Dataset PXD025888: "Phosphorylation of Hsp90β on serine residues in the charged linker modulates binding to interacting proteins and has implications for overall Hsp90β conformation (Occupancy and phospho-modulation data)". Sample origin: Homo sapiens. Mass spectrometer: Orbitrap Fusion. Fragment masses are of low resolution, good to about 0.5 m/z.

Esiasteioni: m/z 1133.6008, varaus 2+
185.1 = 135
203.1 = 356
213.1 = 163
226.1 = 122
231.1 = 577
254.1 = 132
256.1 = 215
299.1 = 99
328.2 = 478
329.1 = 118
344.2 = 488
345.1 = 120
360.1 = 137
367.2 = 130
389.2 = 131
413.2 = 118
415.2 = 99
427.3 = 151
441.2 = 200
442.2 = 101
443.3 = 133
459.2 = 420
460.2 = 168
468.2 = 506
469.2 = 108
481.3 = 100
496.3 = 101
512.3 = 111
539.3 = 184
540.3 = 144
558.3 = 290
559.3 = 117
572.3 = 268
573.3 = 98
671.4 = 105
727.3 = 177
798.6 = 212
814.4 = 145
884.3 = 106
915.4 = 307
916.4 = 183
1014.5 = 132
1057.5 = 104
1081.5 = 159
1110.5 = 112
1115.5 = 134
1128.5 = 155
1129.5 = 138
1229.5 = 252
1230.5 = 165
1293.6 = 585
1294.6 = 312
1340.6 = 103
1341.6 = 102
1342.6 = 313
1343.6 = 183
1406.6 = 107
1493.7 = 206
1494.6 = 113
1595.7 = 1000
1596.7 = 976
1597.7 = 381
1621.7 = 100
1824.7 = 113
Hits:
1. MVLVDLPGVINTVTSGMAPDTK(+8) (confident, 99%)
Mods: a heavy SILAC label on K22
Formula: C92[13C]6H168N22[15N]2O32S2
Calculated monoisotopic mass: 2265.1840 Da
Precursor error: +1.3 ppm
Share of listed intensity explained: 54%
Bond coverage: 15 of 21
Protein match: Dynamin-like GTPase OPA1, mitochondrial (OPA1, O60313)
Protein's organism: Homo sapiens
Stretches of unproven order: M1-V2, P7-V9, G16-M17, P19-D20, T21-K22
Peaks accounted for: 203.1 is a2, 213.1 is b2-H2O, 231.1 is b2, 256.1 is y2, 344.2 is b3, 415.2 is a4, 443.3 is b4, 468.2 is y4, 469.2 is y4 iso1, 539.3 is y5, 558.3 is b5, 559.3 is b5 iso1, 671.4 is b6, 727.3 is y7, 798.6 is y16²⁺, 814.4 is y8, 915.4 is y9, 916.4 is y9 iso1, 1014.5 is y10, 1115.5 is y11, 1229.5 is y12, 1230.5 is y12 iso1, 1342.6 is y13, 1343.6 is y13 iso1, 1595.7 is y16, 1596.7 is y16 iso1